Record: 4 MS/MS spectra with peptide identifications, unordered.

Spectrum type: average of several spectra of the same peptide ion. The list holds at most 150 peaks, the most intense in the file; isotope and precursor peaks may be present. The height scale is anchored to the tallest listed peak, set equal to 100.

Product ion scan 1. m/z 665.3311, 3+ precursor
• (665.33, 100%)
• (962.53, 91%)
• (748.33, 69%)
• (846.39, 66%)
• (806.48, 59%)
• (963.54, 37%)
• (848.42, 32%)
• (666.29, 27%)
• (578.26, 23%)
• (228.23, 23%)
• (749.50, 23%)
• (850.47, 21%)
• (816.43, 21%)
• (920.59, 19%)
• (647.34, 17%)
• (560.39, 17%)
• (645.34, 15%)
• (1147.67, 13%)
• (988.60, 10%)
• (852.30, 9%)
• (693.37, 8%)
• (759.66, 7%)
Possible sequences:
#1 IGEYDIDILDVQDNMIK - good, 90%
Fragment assignments:
  560.39 b5-H2O
  578.26 b5
  748.33 y6
  749.50 y6 iso1
  806.48 b7
  962.53 y8
  963.54 y8 iso1
  1147.67 b10

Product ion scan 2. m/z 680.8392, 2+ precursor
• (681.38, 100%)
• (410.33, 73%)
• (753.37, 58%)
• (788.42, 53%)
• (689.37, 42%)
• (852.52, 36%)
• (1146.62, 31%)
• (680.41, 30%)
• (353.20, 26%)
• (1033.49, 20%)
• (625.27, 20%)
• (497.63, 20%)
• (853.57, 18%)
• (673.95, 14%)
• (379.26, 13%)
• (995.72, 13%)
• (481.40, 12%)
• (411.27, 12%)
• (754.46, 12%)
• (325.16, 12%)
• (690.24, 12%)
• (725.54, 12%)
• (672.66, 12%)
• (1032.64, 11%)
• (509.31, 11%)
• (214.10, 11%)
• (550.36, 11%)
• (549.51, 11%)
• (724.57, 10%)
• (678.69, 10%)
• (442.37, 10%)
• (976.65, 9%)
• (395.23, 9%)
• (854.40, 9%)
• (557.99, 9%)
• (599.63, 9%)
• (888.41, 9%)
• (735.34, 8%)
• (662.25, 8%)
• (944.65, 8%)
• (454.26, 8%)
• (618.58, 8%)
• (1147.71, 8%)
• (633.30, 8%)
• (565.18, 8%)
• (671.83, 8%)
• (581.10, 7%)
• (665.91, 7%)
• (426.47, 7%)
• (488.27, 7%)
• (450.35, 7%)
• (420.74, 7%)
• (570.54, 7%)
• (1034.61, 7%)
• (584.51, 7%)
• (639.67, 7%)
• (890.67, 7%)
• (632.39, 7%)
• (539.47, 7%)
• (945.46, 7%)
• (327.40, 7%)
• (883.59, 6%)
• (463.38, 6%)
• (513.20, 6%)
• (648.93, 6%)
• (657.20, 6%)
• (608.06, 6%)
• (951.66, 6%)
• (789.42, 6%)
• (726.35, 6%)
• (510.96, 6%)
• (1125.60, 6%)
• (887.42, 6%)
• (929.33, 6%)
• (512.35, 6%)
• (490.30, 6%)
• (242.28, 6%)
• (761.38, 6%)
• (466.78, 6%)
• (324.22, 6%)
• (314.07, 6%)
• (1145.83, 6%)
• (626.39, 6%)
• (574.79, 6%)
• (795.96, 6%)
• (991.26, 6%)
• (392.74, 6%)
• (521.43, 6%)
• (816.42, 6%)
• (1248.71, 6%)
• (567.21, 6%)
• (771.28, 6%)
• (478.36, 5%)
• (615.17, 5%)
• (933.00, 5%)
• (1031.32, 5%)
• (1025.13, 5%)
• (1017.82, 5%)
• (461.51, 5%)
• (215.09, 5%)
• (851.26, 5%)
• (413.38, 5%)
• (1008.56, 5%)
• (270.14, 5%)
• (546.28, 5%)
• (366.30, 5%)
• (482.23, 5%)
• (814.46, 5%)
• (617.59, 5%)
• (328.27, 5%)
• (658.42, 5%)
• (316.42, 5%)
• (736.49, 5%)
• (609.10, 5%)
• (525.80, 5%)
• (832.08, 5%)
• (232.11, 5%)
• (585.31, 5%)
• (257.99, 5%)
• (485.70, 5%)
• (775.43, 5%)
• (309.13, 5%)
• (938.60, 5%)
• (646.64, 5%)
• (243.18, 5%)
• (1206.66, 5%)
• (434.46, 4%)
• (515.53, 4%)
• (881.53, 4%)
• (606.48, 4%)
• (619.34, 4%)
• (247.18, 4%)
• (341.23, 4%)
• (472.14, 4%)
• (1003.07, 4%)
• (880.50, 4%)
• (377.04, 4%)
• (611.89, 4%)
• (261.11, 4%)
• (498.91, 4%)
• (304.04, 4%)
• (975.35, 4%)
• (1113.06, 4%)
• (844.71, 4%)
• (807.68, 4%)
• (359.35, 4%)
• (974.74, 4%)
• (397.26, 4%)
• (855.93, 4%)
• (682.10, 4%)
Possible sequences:
#1 Q(pyro)QIGVVGM(ox)AVM(ox)GR - firm, 99%
Fragment assignments:
  232.11 y2
  325.16 a3
  353.20 b3
  379.26 y3
  410.33 b4
  411.27 b4 iso1
  478.36 y4
  481.40 a5
  509.31 b5
  671.83 parent-H2O^2
  753.37 y7
  754.46 y7 iso1
  852.52 y8
  853.57 y8 iso1
  883.59 b9
  951.66 y9
  1008.56 y10

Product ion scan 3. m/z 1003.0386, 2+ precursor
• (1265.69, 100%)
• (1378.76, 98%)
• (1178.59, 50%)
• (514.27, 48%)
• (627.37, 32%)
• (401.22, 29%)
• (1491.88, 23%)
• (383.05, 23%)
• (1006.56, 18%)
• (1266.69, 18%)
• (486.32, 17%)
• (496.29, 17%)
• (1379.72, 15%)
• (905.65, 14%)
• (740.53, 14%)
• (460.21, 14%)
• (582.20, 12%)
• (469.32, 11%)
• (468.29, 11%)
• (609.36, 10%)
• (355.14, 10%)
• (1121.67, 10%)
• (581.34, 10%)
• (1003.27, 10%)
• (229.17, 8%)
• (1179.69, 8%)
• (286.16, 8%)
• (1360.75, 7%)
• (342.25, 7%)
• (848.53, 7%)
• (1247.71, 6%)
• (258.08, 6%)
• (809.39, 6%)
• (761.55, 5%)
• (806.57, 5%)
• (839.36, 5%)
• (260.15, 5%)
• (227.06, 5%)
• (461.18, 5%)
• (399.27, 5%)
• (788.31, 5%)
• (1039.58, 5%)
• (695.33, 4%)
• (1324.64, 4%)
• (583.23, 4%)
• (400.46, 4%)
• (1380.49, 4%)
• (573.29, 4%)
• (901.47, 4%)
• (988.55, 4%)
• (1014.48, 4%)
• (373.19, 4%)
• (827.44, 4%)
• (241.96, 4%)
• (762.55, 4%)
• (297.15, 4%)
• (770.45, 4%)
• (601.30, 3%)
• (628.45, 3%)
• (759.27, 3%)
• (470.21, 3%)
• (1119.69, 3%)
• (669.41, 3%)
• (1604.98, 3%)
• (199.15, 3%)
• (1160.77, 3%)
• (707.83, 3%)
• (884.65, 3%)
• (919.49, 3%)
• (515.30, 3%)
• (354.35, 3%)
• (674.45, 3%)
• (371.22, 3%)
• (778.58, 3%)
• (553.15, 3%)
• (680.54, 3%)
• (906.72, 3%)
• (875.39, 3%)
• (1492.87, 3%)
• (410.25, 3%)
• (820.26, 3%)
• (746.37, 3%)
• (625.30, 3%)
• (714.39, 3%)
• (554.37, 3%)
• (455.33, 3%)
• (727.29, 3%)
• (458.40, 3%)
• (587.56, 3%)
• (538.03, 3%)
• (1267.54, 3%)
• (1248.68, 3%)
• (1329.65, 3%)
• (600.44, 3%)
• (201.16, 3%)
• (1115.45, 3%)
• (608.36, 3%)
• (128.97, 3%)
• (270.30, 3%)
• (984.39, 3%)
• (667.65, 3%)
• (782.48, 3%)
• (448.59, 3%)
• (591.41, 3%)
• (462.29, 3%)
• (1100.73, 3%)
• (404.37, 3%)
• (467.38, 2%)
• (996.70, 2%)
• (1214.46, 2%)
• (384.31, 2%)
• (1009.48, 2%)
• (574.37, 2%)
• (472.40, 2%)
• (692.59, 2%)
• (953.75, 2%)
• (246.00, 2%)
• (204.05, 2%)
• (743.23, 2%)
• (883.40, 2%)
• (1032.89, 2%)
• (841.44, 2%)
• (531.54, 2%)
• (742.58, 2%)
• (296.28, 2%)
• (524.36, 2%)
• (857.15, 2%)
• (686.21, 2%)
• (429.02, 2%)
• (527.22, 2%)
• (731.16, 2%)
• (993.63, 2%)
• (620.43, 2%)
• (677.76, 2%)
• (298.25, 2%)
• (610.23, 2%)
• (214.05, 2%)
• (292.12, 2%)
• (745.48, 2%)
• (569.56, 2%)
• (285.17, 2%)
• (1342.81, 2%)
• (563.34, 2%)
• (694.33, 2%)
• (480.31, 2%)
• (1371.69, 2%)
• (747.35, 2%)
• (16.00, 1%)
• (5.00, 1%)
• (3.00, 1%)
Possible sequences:
#1 N(deam)GLDLILSGDTGSSTISLLK - firm, 99%
Fragment assignments:
  258.08 a3
  260.15 y2
  286.16 b3
  383.05 b4-H2O
  401.22 b4
  460.21 y4
  461.18 y4 iso1
  486.32 a5
  496.29 b5-H2O
  514.27 b5
  515.30 b5 iso1
  609.36 b6-H2O
  610.23 b6-H2O iso1
  627.37 b6
  628.45 b6 iso1
  674.45 y6
  740.53 b7
  761.55 y7
  809.39 b8-H2O
  827.44 b8
  848.53 y8
  905.65 y9
  906.72 y9 iso1
  988.55 y10-H2O
  1006.56 y10
  1121.67 y11
  1178.59 y12
  1179.69 y12 iso1
  1247.71 y13-H2O
  1265.69 y13
  1266.69 y13 iso1
  1360.75 y14-H2O
  1378.76 y14
  1379.72 y14 iso1
  1491.88 y15
  1492.87 y15 iso1
  1604.98 y16

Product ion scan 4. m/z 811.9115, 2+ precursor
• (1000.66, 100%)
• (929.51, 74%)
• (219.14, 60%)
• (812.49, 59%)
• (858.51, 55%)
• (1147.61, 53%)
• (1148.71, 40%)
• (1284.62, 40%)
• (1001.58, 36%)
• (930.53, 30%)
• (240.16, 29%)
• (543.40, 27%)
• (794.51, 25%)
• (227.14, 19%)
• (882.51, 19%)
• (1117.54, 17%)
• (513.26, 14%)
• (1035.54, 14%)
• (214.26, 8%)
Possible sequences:
#1 FAEQFAALSDNYL(+6)K - good, 90%
Fragment assignments:
  219.14 b2
  543.40 y4
  858.51 y7
  929.51 y8
  930.53 y8 iso1
  1000.66 y9
  1001.58 y9 iso1
  1147.61 y10
  1148.71 y10 iso1

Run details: The sample analysed here came from Escherichia coli. Fragment ions were generated by HCD. Low-resolution MS/MS; allow 0.5 m/z on fragment masses.